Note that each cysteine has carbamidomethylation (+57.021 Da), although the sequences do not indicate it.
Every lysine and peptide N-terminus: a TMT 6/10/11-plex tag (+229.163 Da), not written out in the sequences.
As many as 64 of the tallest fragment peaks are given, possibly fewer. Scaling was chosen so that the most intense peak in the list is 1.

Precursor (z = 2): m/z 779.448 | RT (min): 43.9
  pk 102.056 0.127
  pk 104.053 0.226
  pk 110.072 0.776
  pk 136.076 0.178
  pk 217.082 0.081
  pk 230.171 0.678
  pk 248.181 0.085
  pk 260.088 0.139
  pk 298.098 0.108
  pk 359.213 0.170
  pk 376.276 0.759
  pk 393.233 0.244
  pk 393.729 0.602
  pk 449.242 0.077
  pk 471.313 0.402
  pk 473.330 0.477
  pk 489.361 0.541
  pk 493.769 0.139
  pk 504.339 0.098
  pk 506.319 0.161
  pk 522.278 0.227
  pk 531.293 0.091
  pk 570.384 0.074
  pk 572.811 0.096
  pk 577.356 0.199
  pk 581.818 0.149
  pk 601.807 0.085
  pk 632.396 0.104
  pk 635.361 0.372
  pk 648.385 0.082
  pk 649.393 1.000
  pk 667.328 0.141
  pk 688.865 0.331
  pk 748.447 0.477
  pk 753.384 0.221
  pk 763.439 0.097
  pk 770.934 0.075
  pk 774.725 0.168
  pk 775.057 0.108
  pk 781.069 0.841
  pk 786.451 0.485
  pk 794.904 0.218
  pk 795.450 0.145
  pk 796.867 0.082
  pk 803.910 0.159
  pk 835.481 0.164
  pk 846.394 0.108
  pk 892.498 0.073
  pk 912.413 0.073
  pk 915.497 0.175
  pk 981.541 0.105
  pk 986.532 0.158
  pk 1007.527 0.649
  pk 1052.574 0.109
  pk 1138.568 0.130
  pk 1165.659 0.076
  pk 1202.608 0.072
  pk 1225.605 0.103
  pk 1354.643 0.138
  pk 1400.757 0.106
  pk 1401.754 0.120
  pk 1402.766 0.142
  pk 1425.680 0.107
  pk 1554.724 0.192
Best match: YIAWYQQK
Estimated probability: 0.60
Alternative assignments: YLAWYQQK, probability 0.35
Peak annotations for the first candidate: 376.28 = y1, 504.34 = y2, 632.40 = y3, 795.45 = y4, 981.54 = y5, 1052.57 = y6, 1165.66 = y7, 393.23 = b1, 506.32 = b2, 577.36 = b3, 763.44 = b4, 770.93 = parent-NH3^2, 136.08 = immonium Y, 230.17 = intact tag

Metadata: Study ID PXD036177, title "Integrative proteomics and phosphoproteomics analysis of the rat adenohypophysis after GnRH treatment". Sample source (organism): Rattus norvegicus. Sample conditions: material: adenohypophysis; multiplexed conditions: negative control and GnRH (gonadorelin) treated. The proteins underwent trypsin digestion. Acquisition details: instrument Q Exactive HF, fragmentation HCD.